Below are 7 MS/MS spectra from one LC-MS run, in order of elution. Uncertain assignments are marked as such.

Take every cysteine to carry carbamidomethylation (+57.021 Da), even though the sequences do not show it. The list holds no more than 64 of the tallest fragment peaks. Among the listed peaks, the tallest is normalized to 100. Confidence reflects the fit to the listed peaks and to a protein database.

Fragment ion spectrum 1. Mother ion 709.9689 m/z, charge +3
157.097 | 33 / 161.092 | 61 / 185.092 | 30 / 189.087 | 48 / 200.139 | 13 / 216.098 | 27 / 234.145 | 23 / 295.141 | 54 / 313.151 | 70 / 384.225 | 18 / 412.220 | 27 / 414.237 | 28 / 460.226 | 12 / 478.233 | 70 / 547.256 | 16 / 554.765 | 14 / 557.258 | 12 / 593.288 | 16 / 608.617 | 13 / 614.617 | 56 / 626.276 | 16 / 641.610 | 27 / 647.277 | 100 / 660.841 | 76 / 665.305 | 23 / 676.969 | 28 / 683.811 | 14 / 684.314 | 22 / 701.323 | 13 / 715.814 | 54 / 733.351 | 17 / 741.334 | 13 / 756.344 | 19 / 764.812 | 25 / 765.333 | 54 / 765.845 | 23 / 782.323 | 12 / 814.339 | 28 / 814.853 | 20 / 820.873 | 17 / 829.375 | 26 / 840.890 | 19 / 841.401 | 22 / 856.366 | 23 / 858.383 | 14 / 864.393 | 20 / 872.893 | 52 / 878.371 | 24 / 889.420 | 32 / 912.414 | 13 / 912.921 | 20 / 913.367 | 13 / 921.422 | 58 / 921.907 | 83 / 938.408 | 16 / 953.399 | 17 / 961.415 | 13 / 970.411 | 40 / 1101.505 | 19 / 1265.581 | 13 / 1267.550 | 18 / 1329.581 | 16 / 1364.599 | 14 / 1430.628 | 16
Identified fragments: 234.145 [y2 +SK], 478.233 [y4 +PM[Oxidation]], 764.812 [y13^2+], 814.339 [y14^2+ +V], 878.371 [y15^2+ +Q], 970.411 [y17^2+ +PS], 647.277 [y17^3+], 189.087 [b2 +ST], 414.237 [y4-CH4SO], 460.226 [y4-H2O], 547.256 [y5-H3PO4], 741.334 [y7-H3PO4], 856.366 [y8-H3PO4], 557.258 [y10-H3PO4^2+], 1430.628 [y13-H3PO4], 715.814 [y13-H3PO4^2+], 829.375 [y15-H3PO4^2+], 872.893 [y16-H3PO4^2+], 913.367 [y16-NH3^2+], 921.422 [y17-H3PO4^2+], 938.408 [y17-CH4SO^2+], 961.415 [y17-H2O^2+], 684.314 [b7-NH3], 1329.581 [b13-NH3], 665.305 [b13-NH3^2+], 161.092 [a2], 295.141 [int. PSQ-H2O], 313.151 [int. PSQ], 412.220 [int. PSQV]
Match: STPSQVTSEEKDGHS[Phospho]PM[Oxidation]SK
Reliability: very high, 98%
Other contenders: none in contention
Precursor error: +1.0 ppm | Explained intensity: 53% | Protein's organism: Mus musculus

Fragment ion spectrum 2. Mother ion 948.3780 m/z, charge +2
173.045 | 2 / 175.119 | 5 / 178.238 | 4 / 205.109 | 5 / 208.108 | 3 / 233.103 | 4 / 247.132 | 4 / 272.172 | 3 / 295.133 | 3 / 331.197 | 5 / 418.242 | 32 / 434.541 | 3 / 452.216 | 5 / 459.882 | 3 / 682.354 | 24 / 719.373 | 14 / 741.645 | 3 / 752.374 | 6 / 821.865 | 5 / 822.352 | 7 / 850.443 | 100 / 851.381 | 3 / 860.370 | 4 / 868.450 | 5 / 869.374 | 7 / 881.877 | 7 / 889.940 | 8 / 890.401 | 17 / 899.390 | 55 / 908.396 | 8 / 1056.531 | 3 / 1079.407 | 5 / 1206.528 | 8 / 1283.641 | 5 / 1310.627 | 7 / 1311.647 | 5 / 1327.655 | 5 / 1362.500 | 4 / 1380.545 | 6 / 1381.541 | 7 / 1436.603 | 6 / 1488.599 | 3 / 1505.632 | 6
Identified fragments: none
Match: not identified

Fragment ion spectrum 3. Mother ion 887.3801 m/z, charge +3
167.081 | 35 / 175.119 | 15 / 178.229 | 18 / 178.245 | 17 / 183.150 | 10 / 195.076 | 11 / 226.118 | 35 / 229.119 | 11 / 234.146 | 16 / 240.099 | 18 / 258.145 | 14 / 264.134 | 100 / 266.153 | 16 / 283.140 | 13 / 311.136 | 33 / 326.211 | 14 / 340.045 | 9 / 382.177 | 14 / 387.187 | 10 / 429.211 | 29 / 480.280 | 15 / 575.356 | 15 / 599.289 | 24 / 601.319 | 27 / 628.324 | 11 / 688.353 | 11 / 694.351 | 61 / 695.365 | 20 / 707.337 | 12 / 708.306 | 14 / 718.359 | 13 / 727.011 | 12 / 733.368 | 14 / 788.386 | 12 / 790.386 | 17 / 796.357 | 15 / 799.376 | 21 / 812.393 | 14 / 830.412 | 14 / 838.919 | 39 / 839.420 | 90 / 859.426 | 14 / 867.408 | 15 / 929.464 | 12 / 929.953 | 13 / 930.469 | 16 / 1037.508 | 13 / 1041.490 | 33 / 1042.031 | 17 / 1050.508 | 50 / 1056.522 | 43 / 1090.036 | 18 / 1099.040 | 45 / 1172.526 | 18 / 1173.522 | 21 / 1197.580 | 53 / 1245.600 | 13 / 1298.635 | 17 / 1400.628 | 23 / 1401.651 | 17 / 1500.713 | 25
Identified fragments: 429.211 [y4], 694.351 [y7 +PPA], 1056.522 [y10 +PQH], 240.099 [b2 +[Gln->pyro-Glu]-QQ], 311.136 [b3 +A], 382.177 [b4 +A], 708.306 [b6 +YY], 283.140 [a3]
Match: [Gln->pyro-Glu]-QQAAYYAQTS[Phospho]PQGM[Oxidation]PQHPPAPQGQ
Reliability: low, 55%
Other contenders: [Gln->pyro-Glu]-QQAAYY[Phospho]AQTSPQGM[Oxidation]PQHPPAPQGQ (very low, 15%); [Gln->pyro-Glu]-QQAAY[Phospho]YAQTSPQGM[Oxidation]PQHPPAPQGQ (very low, 15%); [Gln->pyro-Glu]-QQAAYYAQT[Phospho]SPQGM[Oxidation]PQHPPAPQGQ (very low, 5%)
These differ only in where the modification sits.
Protein's organism: Mus musculus

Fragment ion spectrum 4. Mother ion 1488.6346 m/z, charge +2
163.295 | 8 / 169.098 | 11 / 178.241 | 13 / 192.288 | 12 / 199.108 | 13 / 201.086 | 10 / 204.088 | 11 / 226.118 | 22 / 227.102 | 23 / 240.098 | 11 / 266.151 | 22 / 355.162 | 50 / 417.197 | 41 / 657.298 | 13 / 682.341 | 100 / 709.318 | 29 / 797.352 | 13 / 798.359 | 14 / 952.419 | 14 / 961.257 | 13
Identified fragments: none
Match: unassigned

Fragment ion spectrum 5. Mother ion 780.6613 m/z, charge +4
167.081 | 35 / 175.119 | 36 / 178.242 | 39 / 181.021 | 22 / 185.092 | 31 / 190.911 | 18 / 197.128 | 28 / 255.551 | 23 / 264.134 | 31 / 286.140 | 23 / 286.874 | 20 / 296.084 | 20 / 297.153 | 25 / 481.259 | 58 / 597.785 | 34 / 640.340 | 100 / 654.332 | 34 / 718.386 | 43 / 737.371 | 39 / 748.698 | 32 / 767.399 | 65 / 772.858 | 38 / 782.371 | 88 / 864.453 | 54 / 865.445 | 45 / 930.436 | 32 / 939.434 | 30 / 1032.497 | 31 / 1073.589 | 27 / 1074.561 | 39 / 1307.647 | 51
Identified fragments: none
Match: unidentified

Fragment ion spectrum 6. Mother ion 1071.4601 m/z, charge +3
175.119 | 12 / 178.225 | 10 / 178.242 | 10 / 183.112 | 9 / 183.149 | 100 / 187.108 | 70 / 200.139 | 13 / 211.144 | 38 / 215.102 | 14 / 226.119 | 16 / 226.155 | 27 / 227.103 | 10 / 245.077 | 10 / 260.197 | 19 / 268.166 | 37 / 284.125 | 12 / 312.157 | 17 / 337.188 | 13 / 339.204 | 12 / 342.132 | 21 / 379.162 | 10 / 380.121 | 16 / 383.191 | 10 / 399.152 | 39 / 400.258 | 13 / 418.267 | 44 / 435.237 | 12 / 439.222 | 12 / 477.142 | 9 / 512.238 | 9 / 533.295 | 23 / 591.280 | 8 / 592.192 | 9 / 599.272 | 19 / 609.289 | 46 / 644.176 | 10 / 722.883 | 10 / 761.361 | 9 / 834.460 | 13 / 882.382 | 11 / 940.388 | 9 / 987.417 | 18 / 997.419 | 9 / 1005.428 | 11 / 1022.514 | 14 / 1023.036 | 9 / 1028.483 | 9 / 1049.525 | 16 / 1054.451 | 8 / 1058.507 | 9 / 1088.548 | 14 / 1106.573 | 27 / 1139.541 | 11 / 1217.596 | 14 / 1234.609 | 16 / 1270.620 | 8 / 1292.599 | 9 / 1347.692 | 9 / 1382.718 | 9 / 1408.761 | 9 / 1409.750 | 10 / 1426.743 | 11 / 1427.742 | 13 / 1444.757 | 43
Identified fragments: none
Match: no reliable match

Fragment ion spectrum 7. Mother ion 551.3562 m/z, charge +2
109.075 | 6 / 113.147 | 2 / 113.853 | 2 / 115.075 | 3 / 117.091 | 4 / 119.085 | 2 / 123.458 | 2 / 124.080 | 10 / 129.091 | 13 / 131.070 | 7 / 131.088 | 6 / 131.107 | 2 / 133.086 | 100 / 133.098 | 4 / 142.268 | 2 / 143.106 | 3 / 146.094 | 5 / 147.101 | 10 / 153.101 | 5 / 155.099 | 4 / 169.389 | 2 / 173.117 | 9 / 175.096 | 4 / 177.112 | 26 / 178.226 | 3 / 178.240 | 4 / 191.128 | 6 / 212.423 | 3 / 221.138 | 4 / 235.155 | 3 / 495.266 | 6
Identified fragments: none
Match: unidentified

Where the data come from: Species: Mus musculus. Digestion: trypsin. The mass spectrometer used was Orbitrap Fusion Lumos, with HCD as the fragmentation method.